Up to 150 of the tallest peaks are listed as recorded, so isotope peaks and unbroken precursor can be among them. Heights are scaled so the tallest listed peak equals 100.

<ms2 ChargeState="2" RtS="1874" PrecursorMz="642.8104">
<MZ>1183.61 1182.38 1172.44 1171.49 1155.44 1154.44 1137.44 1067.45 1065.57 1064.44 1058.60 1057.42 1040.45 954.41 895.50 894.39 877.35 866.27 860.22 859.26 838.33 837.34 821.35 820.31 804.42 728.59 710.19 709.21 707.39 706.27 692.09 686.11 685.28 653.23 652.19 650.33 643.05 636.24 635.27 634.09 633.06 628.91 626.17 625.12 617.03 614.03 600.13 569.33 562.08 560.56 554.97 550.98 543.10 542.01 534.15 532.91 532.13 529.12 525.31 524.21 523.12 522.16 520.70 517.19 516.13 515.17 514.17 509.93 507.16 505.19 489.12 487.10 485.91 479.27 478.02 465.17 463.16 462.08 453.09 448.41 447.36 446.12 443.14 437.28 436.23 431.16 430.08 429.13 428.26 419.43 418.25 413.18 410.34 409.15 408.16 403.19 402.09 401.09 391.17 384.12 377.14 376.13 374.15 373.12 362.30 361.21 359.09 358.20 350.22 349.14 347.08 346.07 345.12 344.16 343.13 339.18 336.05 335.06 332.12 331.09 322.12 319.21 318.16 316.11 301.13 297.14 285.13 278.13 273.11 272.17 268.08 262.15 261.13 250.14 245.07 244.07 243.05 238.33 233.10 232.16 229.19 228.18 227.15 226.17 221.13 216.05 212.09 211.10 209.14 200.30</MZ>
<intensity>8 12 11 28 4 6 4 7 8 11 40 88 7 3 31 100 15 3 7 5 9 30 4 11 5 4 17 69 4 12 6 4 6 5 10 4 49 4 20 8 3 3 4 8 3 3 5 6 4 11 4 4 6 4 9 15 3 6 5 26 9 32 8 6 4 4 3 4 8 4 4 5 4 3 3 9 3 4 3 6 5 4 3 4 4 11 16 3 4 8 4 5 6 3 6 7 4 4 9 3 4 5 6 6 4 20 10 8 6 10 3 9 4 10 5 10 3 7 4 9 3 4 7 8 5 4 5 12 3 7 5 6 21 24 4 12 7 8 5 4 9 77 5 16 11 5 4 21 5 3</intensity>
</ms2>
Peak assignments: b_2-NH3+ = 211.10; b_2+ = 228.18; y_2-H2O+ = 343.13; y_2-NH3+ = 344.16; y_2+ = 361.21; y_2+ isotope = 362.30; b_3-H2O+ = 373.12; b_3-NH3+ = 374.15; b_3+ = 391.17; b_4-H2O+ = 430.08; y_3-NH3+ = 507.16; y_3+ = 524.21; y_3+ isotope = 525.31; y_4-NH3+ = 635.27; y_4-NH3+ isotope = 636.24; y_4+ = 652.19; y_4+ isotope = 653.23; y_5+ = 709.21; y_5+ isotope = 710.19; y_6-NH3+ = 820.31; y_6-NH3+ isotope = 821.35; y_6+ = 837.34; y_6+ isotope = 838.33; y_7-NH3+ = 877.35; y_7+ = 894.39; y_7+ isotope = 895.50; y_8-NH3+ = 1040.45; y_8+ = 1057.42; y_8+ isotope = 1058.60; y_9-NH3+ = 1154.44; y_9-NH3+ isotope = 1155.44; y_9+ = 1171.49; y_9+ isotope = 1172.44
Peptide: INYGQGQYWR - 99%
PTMs: none
Molecular formula: C59H81N17O16
Calculated monoisotopic mass: 1283.6047 Da
Bonds covered: 8 of 9
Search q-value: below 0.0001
Protein match: Uncharacterized protein YlqB (ylqB, O31737)
Protein positions: 49-58
Species: Bacillus subtilis
Measured neutral mass: 1283.606 Da

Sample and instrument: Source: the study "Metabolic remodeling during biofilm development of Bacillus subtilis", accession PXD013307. The sample derives from Bacillus subtilis subsp. subtilis NCIB 3610 = ATCC 6051 = DSM 10. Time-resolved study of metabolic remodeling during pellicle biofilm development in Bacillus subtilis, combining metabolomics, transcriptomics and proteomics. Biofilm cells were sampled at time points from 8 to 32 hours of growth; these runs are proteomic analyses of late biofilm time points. Sample details: strain: NCIB 3610; material: pellicle biofilm cells; time: 28 h. Protein digestion was performed with trypsin. Fragmentation by HCD. Expect fragment mass errors of up to 0.5 m/z.